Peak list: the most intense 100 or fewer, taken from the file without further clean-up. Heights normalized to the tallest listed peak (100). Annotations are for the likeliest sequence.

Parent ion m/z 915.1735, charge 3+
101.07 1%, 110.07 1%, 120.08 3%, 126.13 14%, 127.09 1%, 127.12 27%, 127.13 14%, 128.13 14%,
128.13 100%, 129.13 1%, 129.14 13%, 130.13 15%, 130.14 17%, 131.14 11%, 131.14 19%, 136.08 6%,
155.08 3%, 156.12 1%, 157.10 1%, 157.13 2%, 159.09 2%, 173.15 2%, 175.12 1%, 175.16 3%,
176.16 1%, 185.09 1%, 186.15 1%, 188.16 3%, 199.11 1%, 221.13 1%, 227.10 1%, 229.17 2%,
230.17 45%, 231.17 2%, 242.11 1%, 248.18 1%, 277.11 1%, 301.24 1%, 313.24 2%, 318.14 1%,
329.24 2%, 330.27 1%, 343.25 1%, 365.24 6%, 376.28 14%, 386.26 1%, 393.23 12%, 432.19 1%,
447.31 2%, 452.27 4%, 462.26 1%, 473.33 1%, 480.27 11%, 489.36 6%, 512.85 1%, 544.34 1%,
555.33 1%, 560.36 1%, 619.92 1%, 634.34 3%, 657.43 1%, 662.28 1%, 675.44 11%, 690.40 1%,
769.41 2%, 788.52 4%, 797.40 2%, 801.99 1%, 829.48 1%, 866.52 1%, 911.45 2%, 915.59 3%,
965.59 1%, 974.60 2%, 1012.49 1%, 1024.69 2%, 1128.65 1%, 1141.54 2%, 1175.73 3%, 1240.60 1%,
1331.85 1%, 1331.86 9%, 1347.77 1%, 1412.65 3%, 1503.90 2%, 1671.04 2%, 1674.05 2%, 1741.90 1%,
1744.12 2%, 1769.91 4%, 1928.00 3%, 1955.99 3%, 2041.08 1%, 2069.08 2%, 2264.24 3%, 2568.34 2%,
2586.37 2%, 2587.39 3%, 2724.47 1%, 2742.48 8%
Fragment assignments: 376.28 y1, 489.36 y2, 675.44 y3, 788.52 y4, 974.60 y5, 1331.86 y6, 1503.90 y8, 801.99 y9²⁺, 2264.24 y15, 393.23 b1, 480.27 b2, 634.34 b4, 797.40 b5, 911.45 b6, 1012.49 b7, 1141.54 b8, 1240.60 b9, 1412.65 b11, 1769.91 b12, 1955.99 b13, 2069.08 b14, 657.43 y3-H2O, 462.26 b2-H2O, 365.24 a1, 452.27 a2, 769.41 a5, 1928.00 a13, 2041.08 a14, 127.09 int PG-CO, 155.08 int PG, 157.10 int VG, 185.09 int SP, 242.11 int SPG, 318.14 int PGY, 432.19 int PGYN, 544.34 int K[TMT6plex]W, 662.28 int PGYNTE, 136.08 Y immonium, 159.09 W immonium, 230.17 cleaved tag, 126.13 reporter, 127.12 reporter, 127.13 reporter, 128.13 reporter, 128.13 reporter, 129.13 reporter, 129.14 reporter, 130.13 reporter, 130.14 reporter, 131.14 reporter, 131.14 reporter, 231.17 cleaved tag 13C
Rank 1: [TMT6plex]-YSPGYNTEVGDK[TMT6plex]WIWLK[TMT6plex]
Confidence: 0.99
Mods: a TMT 6/10/11-plex tag on the N-terminus, a TMT 6/10/11-plex tag on K12 and a TMT 6/10/11-plex tag on K17; Chemical formula: C122[13C]12H198N25[15N]3O33; Precursor mass error: -0.1 ppm; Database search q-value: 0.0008; Protein match: NADH dehydrogenase [ubiquinone] 1 alpha subcomplex subunit 10, mitochondrial (NDUFA10, O95299); Position in protein: 339-355; Species: Homo sapiens; Order not shown by the fragments: P3-G4, G10-D11

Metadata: The material is from Homo sapiens. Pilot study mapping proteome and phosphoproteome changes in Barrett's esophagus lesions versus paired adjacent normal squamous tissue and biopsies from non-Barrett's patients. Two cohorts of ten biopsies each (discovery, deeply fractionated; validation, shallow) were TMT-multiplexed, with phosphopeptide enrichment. Proteins were subjected to digestion with trypsin. Spectra were acquired on Q Exactive HF-X. Fragments with a clear isotope pattern were recalculated as singly charged ions.